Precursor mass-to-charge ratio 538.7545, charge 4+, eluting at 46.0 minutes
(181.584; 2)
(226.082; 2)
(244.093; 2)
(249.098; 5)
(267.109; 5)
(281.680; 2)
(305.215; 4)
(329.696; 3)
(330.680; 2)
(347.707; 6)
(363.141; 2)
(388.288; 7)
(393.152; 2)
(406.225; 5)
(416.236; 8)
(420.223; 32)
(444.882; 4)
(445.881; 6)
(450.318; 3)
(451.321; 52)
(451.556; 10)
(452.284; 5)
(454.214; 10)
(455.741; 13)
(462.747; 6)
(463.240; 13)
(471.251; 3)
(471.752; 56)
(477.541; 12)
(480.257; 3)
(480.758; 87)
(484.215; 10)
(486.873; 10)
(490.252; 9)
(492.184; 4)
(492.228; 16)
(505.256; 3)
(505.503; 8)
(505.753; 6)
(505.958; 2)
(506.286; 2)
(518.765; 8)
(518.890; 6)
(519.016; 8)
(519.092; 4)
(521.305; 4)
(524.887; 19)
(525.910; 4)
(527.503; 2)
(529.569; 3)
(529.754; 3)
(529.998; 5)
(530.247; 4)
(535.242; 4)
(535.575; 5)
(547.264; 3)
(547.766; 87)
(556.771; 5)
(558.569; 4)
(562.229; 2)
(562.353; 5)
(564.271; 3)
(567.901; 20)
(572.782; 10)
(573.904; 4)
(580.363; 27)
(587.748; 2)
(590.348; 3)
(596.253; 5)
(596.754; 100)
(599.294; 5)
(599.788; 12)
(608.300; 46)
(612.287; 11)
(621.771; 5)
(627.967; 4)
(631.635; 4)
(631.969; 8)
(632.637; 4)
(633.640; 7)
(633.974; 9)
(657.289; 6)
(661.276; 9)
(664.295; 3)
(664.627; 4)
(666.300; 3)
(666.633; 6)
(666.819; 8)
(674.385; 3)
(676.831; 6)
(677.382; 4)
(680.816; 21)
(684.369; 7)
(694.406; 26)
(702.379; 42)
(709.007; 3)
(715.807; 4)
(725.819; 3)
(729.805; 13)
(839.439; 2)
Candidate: (+304.21)-FSYHAS(+79.97)DEHNEK(+304.21)
Match confidence: near certain, 99%
Mods: a TMTpro tag on the N-terminus, phosphorylation on S6 and a TMTpro tag on K12 | Elemental formula: C79[13C]14H137N20[15N]4O32P | Theoretical neutral mass: 2150.9919 Da | Precursor mass error: -1.4 ppm | Bonds covered: 9 of 11 | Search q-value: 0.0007 | Protein match: DNA endonuclease activator Ctp1 C-terminal domain-containing protein (PF3D7_1031300, Q8IJ92) | Position in protein: 406-417 | Species: Plasmodium falciparum | Precursor neutral mass: 2150.989 Da | Residues the ladder does not order: S2-Y3, S6-D7
Fragment annotation: int NE-H2O = 226.082, int NE = 244.093, int EH-H2O = 249.098, int EH = 267.109, y2-H2O²⁺ = 281.680, tag ion = 305.215, y3²⁺ = 347.707, y4²⁺ = 416.236, b4²⁺ = 420.223, y1 = 451.321, b1 = 452.284, b5²⁺ = 455.741, y5-H2O²⁺ = 471.752, y5²⁺ = 480.758, y9³⁺ = 484.215, b9³⁺ = 486.873, b6-H3PO4²⁺ = 490.252, b2-H2O = 521.305, b10³⁺ = 524.887, y6-NH3²⁺ = 529.754, b7-H3PO4²⁺ = 547.766, y2-H2O = 562.353, b11³⁺ = 567.901, y7-H3PO4²⁺ = 572.782, y2 = 580.363, b7-H2O²⁺ = 587.748, b7²⁺ = 596.754, y8-H3PO4²⁺ = 608.300, b8-H3PO4²⁺ = 612.287, y7²⁺ = 621.771, y8²⁺ = 657.289, b8²⁺ = 661.276, a3 = 674.385, y9-H3PO4²⁺ = 676.831, y3-NH3 = 677.382, b9-H3PO4²⁺ = 680.816, b3-H2O = 684.369, y3 = 694.406, b3 = 702.379, y9²⁺ = 725.819, b9²⁺ = 729.805, b4 = 839.439

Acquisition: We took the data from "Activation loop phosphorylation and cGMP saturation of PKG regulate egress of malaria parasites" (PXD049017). Sample species: Plasmodium falciparum 3D7. Proteolysis was carried out with trypsin. Run on Orbitrap Eclipse, fragmented with CID.